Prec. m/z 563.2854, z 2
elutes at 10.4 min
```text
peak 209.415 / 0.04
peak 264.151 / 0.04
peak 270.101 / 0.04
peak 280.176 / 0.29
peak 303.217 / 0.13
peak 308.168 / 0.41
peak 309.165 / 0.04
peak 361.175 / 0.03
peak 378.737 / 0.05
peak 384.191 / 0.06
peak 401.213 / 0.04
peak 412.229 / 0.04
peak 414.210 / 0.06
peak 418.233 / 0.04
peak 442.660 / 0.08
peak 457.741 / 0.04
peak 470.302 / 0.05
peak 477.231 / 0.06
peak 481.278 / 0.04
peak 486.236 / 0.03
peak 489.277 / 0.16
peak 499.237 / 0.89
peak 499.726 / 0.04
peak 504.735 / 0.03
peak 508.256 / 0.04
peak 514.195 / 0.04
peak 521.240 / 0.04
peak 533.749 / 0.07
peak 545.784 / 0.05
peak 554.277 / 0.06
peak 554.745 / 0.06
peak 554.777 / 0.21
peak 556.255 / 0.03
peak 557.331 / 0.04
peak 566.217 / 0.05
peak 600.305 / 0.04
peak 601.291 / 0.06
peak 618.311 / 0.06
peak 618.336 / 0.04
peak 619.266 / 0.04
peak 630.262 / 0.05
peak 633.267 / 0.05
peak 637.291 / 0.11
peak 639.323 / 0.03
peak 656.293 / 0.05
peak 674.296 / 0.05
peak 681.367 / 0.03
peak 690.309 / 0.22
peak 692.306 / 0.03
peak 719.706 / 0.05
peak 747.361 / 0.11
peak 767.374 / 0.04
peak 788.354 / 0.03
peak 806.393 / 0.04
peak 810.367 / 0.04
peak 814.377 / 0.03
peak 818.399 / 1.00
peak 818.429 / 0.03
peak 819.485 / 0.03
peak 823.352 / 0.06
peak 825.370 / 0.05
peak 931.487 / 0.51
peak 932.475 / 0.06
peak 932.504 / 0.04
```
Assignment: [Carbamidomethyl]-HIAEEADRK - tentative; else H[Carbamidomethyl]IAEEADRK - doubtful
Precursor neutral mass: 1124.556 Da
Assignments (best match): 280.18: a2 | 303.22: y2 | 308.17: b2 | 401.21: y3-NH3 | 418.23: y3 | 457.74: y8-NH3^2 | 489.28: y4 | 508.26: b4 | 554.28: prec-H2O^2 | 554.78: prec-NH3^2 | 600.31: y5-H2O | 601.29: y5-NH3 | 618.31: y5 | 637.29: b5 | 690.31: b6-H2O | 747.36: y6 | 818.40: y7 | 823.35: b7 | 931.49: y8

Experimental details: This one is from Homo sapiens. Sample conditions: strain: FreeStyle 293-F; material: cells; treatment: glucagon (1-29); dose: 1 µM; time: 10 min. Peptides were generated by digestion with trypsin.